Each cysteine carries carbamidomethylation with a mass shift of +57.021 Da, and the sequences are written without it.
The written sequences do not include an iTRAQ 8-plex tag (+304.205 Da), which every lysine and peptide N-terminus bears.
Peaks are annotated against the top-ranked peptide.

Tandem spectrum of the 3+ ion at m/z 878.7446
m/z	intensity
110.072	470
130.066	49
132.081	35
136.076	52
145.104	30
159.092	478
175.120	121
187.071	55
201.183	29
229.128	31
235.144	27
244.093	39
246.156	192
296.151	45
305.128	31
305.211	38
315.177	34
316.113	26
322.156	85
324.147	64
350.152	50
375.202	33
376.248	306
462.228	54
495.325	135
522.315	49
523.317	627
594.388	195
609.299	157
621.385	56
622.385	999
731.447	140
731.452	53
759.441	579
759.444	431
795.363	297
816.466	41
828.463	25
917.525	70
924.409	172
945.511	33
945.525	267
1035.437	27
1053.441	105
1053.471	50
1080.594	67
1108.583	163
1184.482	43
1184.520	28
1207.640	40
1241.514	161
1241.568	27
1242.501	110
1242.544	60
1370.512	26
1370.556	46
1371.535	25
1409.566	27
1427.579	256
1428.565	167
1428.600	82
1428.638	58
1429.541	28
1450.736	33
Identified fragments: 110.07: Imm-H, 136.08: Imm-Y, 159.09: Imm-W, 175.12: y1, 187.07: int(GE), 229.13: y2-17, 244.09: int(GEG), 246.16: y2, 296.15: y5-18^2, 305.21: tag ion, 316.11: int(EEG), 322.16: int(WY-28), 324.15: int(HW), 350.15: int(WY), 375.20: y3, 376.25: b1, 462.23: y4, 495.33: a2, 523.32: b2, 594.39: a3, 609.30: y5, 622.39: b3, 731.45: a4, 759.44: b4, 795.36: y7, 917.53: a5, 924.41: y8, 945.53: b5, 1035.44: y9-18, 1053.44: y9, 1080.59: a6, 1108.58: b6, 1184.48: y10, 1207.64: b7, 1241.51: y11, 1370.56: y12, 1409.57: y13-18, 1427.58: y13, 1450.74: b10
Proposed sequence: AFVHWYVGEGMEEGEFSEAR, high
PTMs: only the fixed ones
Chemical formula: C112[13C]7H168N29[15N]O36S
Calculated monoisotopic mass: 2633.2163 Da
Precursor error: -1.7 ppm
Matched intensity: 78%
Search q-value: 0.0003
Measured neutral mass: 2633.212 Da

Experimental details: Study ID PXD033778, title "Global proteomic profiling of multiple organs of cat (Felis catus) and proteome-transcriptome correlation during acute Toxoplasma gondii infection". organism=Felis catus. Conditions of this sample: time: 7 days post-infection. Cleaved with trypsin. Analysis was carried out on TripleTOF 5600.